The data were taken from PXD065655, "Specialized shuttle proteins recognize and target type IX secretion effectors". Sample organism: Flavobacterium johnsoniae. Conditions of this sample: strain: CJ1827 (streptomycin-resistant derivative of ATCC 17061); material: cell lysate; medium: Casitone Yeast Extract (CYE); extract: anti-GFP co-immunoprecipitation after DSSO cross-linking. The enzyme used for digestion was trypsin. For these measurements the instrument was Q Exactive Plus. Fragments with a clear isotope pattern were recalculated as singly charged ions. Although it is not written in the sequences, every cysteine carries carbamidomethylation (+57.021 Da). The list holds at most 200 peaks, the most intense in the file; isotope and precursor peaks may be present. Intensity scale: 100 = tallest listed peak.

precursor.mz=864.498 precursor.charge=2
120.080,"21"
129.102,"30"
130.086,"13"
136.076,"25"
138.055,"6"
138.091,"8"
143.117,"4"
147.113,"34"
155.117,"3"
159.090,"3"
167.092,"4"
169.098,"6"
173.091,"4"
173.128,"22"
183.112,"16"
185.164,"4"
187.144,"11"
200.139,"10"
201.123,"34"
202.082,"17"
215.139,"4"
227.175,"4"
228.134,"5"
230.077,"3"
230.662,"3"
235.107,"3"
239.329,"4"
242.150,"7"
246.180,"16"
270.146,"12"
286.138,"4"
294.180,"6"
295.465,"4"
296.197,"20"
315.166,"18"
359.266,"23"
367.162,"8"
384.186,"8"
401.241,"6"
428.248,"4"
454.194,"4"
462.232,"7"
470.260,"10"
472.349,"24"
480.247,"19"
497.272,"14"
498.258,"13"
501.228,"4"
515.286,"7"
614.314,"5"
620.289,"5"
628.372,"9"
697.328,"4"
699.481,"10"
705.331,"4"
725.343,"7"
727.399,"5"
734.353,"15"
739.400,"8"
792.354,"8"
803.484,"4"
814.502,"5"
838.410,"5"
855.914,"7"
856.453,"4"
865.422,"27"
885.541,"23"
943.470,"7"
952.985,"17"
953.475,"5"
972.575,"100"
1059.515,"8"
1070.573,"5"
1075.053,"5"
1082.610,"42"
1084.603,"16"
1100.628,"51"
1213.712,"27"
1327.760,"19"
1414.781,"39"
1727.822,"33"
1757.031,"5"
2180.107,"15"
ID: LSISNLQSADQVLLVK
Confidence: high, 99%
Alternatives: -
Theoretical neutral mass: 1726.9829 Da | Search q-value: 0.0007 | Peptide ends: one end was not made by the enzyme | Stretches of unproven order: L1-S2, Q11-V12
Peak assignments:
- 129.102: y1-H2O
- 130.086: y1-NH3
- 147.113: y1
- 173.128: a2
- 183.112: b2-H2O
- 200.139: internal NL-CO
- 201.123: b2
- 202.082: internal SN
- 227.175: internal LL
- 228.134: internal NL
- 242.150: internal LQ
- 246.180: y2
- 296.197: b3-H2O
- 315.166: internal ISN
- 359.266: y3
- 401.241: b4
- 428.248: internal ISNL
- 472.349: y4
- 497.272: b5-H2O
- 498.258: b5-NH3
- 515.286: b5
- 628.372: b6
- 699.481: y6
- 739.400: b7-NH3
- 814.502: y7
- 885.541: y8
- 972.575: y9
- 1082.610: y10-H2O
- 1100.628: y10
- 1213.712: y11
- 1327.760: y12
- 1414.781: y13